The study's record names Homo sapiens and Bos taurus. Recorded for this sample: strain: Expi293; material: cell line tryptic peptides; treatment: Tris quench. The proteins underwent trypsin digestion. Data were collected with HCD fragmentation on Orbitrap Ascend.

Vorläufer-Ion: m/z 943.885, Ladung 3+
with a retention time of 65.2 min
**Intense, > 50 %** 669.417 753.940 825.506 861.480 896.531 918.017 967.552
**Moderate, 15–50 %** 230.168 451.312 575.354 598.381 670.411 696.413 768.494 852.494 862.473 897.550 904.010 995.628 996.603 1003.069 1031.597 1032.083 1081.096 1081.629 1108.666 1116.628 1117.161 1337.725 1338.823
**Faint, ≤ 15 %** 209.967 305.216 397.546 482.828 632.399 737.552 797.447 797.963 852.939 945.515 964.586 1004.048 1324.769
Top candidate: (tmtpro)-K(tmtpro)VQGGALEDSQLVAGVAFK(tmtpro) [99%]
PTMs: a TMTpro tag on the N-terminus, a TMTpro tag on K1 and a TMTpro tag on K19 | Formula: C109[13C]21H216N26[15N]6O36 | Share of listed intensity explained: 67% | Species: Homo sapiens | Residues the ladder does not order: K1-Q3, G4-A6, L7-E8
Interpreted peaks:
451.312,y1
598.381,y2
669.417,y3
768.494,y4
825.506,y5
896.531,y6
995.628,y7
482.828,b3^2
575.354,b6^2
696.413,b8^2
753.940,b9^2
797.447,b10^2
861.480,b11^2
918.017,b12^2
967.552,b13^2
1003.069,b14^2
1031.597,b15^2
1081.096,b16^2
1116.628,b17^2